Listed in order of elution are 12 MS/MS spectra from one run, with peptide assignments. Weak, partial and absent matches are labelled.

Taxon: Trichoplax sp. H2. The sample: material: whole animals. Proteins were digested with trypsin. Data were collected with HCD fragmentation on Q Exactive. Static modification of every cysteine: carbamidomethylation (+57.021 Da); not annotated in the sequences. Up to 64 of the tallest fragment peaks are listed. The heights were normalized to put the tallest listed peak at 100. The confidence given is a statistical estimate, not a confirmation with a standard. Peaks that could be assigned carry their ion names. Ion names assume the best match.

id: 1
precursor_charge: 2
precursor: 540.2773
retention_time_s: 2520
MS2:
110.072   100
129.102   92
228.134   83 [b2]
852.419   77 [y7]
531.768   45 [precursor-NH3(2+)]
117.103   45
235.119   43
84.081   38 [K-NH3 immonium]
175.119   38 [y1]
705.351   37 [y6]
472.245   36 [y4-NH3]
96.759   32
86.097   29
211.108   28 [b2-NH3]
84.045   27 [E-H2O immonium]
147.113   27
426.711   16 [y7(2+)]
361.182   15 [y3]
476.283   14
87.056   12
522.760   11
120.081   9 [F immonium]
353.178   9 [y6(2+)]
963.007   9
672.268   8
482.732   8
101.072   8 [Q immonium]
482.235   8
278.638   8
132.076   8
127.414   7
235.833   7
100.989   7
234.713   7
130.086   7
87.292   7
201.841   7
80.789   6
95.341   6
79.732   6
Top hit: VQFSEKGER
Match confidence: 0.70

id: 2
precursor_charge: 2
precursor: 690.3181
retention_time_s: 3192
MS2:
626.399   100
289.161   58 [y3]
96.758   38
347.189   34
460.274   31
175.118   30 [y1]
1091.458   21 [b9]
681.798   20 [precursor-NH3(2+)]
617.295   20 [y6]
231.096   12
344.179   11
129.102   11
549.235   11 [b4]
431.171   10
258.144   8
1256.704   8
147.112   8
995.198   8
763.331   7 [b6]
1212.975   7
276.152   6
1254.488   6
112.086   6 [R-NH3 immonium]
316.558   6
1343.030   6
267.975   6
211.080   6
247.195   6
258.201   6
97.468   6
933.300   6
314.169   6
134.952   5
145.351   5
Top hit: RNYDVDNVDGGR
Match confidence: 0.75

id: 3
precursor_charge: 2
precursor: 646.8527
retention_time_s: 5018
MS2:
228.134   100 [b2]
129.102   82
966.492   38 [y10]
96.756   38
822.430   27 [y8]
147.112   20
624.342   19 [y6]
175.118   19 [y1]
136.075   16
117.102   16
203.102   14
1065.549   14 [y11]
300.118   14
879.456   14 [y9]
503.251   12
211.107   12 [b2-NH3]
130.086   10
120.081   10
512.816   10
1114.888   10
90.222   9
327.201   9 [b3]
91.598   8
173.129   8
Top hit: VQVSGPTPPPSAR
Match confidence: 0.90

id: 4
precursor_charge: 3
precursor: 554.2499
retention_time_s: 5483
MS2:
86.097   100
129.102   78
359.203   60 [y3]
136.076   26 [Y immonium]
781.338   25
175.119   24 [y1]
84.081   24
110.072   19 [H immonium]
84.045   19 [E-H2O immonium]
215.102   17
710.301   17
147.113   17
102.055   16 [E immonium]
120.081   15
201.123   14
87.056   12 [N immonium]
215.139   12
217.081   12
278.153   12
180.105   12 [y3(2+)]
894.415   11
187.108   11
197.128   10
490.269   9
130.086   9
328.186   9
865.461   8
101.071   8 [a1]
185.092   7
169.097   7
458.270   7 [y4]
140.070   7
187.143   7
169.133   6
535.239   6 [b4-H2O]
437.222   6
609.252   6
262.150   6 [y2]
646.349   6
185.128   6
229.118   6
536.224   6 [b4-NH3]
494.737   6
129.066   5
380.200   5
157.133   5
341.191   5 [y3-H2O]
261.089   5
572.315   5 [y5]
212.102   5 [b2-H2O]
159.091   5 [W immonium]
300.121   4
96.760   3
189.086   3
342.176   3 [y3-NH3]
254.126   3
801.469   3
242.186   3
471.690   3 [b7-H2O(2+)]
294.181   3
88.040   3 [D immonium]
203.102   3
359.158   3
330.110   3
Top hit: QTWHYEDENVPSR
Match confidence: 0.90

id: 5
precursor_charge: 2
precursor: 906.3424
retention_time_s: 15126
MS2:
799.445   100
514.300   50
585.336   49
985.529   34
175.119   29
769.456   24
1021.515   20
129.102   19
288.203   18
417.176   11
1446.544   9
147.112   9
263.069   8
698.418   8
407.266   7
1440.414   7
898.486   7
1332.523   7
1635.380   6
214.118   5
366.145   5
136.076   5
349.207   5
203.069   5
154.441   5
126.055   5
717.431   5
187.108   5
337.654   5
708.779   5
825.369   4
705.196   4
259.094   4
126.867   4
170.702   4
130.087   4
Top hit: not identified

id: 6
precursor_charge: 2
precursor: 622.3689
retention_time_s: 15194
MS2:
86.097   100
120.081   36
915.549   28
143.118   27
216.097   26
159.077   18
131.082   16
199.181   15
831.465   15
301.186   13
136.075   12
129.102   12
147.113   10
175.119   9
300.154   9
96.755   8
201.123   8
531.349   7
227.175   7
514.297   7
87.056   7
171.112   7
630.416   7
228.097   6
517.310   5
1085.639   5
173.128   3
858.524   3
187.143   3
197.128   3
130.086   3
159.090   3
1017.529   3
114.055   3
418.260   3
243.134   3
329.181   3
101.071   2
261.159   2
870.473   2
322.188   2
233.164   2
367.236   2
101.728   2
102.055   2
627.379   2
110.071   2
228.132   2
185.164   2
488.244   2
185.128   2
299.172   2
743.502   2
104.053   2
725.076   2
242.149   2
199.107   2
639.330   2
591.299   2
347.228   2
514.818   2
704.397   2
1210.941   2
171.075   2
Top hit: no reliable match

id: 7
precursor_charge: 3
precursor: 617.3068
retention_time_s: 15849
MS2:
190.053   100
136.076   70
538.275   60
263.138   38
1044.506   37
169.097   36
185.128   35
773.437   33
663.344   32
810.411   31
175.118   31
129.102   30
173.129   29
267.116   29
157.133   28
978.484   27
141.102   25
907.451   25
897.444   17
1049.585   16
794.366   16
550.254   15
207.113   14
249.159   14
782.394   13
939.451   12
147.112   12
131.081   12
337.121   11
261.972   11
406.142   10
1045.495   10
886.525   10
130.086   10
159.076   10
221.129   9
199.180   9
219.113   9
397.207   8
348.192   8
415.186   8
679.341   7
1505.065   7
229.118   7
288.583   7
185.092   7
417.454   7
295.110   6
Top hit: none found

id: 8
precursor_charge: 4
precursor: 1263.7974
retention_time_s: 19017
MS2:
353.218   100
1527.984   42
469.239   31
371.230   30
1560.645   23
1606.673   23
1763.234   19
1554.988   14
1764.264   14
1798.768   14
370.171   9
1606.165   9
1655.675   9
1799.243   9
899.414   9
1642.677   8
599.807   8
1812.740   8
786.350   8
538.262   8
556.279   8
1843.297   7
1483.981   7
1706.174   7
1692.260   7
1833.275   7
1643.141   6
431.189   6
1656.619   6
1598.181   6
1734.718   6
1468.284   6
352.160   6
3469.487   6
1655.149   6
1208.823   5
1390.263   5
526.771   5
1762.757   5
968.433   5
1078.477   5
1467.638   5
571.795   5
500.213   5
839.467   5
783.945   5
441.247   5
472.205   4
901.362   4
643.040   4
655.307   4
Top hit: no reliable match

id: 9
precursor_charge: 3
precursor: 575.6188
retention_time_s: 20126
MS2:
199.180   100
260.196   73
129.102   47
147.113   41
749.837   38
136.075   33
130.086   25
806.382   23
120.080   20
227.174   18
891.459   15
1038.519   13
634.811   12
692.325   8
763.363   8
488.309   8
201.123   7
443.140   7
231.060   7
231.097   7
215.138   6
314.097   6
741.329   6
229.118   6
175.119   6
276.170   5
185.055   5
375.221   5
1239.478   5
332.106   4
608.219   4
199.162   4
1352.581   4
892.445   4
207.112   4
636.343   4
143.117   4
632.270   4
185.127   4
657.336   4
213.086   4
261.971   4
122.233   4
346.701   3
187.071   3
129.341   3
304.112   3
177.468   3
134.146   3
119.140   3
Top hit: no reliable match

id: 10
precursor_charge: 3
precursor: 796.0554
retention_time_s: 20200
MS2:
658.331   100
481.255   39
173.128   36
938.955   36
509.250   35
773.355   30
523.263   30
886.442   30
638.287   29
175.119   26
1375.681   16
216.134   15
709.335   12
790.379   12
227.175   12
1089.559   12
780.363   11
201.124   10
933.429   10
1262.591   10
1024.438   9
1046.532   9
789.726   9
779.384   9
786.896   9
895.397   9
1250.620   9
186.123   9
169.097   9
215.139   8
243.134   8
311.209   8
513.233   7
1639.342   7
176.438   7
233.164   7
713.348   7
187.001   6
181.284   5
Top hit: no peptide assigned

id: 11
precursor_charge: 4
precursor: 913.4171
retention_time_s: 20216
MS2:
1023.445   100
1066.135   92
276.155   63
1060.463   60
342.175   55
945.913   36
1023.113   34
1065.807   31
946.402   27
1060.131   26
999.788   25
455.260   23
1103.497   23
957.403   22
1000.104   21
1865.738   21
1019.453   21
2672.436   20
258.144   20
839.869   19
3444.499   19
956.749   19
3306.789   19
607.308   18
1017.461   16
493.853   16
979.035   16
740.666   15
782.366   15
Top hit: not identified

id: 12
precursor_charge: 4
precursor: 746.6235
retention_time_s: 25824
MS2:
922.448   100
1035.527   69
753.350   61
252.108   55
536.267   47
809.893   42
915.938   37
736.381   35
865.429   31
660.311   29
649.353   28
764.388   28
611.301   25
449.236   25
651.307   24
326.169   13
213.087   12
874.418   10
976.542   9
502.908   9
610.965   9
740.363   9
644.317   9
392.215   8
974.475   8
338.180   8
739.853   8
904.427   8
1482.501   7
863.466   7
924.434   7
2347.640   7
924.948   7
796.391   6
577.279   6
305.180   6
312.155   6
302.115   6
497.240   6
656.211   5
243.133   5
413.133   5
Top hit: not identified